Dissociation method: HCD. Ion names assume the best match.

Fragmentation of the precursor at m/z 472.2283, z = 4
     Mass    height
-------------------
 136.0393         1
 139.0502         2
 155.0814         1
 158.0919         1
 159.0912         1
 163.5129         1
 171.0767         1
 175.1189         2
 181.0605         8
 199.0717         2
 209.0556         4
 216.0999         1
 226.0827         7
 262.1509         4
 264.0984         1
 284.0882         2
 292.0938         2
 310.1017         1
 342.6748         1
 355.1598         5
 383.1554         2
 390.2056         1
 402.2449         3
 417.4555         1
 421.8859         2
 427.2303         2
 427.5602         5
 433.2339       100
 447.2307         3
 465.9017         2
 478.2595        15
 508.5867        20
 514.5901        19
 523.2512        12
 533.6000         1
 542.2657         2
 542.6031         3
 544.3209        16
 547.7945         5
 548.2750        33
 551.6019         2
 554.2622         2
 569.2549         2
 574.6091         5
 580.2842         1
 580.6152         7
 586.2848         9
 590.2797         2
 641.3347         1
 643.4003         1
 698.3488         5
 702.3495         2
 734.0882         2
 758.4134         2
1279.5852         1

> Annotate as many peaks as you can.
175.1189 y1 +R
262.1509 y2 +S
390.2056 y3 +Q
447.2307 y4 +G
548.2750 y5 +T
702.3495 y7 +PG
478.2595 y9^2 +PR
433.2339 y11^3 +WR
514.5901 y13^3 +ED
586.2848 y15^3 +NT
158.0919 y1-17
342.6748 y7-18^2
547.7945 y10-17^2
698.3488 y12-17^2
226.0827 b2-18
216.0999 a2
155.0814 int(PG)
159.0912 imm W

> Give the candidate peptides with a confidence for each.
  ENTEDWRPRPGTGQSR - very strong, 99%